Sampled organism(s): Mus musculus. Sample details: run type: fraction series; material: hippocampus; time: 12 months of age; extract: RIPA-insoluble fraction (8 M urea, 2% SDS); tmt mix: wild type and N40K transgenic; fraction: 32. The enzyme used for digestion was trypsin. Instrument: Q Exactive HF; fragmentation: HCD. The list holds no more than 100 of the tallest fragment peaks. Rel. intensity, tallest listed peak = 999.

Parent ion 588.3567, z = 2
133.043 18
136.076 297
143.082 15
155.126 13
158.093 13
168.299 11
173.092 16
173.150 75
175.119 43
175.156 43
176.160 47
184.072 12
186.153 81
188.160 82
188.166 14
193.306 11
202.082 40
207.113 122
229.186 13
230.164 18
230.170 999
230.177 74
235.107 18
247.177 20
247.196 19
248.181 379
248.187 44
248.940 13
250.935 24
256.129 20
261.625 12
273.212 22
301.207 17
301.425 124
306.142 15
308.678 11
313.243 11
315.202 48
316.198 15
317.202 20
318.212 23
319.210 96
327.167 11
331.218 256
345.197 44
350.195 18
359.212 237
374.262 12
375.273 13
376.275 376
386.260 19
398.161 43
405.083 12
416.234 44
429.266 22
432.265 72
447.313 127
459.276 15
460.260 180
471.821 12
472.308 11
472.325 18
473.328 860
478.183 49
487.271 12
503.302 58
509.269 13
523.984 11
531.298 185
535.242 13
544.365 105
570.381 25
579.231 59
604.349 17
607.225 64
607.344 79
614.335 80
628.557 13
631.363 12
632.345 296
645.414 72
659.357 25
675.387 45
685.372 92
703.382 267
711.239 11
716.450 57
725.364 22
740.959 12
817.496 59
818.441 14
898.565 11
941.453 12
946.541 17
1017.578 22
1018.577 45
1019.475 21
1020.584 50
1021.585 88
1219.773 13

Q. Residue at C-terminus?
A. Lysine (K).

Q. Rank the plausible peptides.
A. [+229.1629]-ETATAPK[+229.1629]
Assignment confidence: firm, 99%

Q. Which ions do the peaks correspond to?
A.
int(TA): 173.09
intact tag: 230.17
a1: 331.22
b1: 359.21
y1: 376.28
a2: 432.27
b2: 460.26
y2: 473.33
a3: 503.30
b3: 531.30
y3: 544.37
a4: 604.35
b4-18: 614.34
b4: 632.35
y4: 645.41
a5: 675.39
b5-18: 685.37
b5: 703.38
y5: 716.45
y6: 817.50

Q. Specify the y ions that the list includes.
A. y1, y2, y3, y4, y5 and y6.